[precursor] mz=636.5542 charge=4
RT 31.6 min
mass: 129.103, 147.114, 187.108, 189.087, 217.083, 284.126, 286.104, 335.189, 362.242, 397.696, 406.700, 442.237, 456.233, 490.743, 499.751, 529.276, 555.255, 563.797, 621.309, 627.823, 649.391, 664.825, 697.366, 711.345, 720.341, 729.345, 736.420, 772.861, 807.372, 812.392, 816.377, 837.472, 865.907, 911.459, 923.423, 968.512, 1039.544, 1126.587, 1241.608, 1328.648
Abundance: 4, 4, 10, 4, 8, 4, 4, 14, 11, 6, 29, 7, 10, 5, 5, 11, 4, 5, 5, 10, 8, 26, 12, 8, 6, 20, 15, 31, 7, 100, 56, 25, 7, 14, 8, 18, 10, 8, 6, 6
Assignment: TGVRDPADVSSESDSAM[Oxidation]TSSTVSKL
Conf.: 60%
Measured neutral mass: 2542.188 Da
Fragment ions:
- b5, 529.276
- b7, 697.366
- b8, 812.392
- b8++, 406.700
- b9, 911.459
- b9++, 456.233
- b10++, 499.751
- b8-H2O++, 397.696
- b10-H2O++, 490.743
- int. DPA, 284.126

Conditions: The sample comes from Homo sapiens. Fragmentation method: HCD.